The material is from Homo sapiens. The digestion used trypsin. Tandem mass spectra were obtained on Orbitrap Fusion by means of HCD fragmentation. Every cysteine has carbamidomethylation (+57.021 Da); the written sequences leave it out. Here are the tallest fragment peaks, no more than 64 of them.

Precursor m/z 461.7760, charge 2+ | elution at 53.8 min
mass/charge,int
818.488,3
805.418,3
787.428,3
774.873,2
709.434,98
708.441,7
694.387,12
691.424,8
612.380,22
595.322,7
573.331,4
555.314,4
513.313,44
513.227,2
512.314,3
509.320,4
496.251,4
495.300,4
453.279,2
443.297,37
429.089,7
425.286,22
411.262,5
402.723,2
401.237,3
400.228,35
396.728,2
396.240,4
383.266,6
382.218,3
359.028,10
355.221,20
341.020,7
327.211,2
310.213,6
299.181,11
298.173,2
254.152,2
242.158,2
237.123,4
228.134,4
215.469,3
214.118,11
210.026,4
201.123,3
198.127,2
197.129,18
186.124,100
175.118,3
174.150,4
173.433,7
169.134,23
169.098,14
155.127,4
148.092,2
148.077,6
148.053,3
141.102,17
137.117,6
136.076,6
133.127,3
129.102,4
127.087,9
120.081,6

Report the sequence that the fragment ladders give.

A neutral mass of 921.537 Da follows from the precursor at m/z 461.7760 with charge 2+.

y ladder, starting at 19.018 for water plus a proton, read from the C-terminus:
y1 155.127: +136.109 = K(+8.01)
y2 242.158: +87.031 = S
y3 299.181: +57.023 = G
y4 400.228: +101.047 = T
y5 513.313: +113.085 = L/I
y6 612.380: +99.067 = V
y7 709.434: +97.054 = P
The gap from the last y ion to the whole peptide (MH+) is 213.11, which corresponds to a gap that fits G + R, or N + V (order open)

What the steps support is (213.11 Da)PVLTGSK(+8); they leave the rest open. L is written for L/I.

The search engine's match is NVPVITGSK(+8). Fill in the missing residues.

The gap of 213.11 is NV, calculated 213.111.
The peptide's calculated mass is 921.537 Da.

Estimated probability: 0.99
Peak labels:
186.12	a2
709.43	y7
513.31	y5
400.23	y4
169.13	internal VP-28
612.38	y6
355.22	y7^2
197.13	internal VP
214.12	b2
299.18	y3
691.42	y7-18
310.21	internal PVI
137.12	y1-18
411.26	internal PVIT
396.24	y8-17^2
155.13	y1
555.31	internal PVITGS
495.30	y5-18
382.22	y4-18
242.16	y2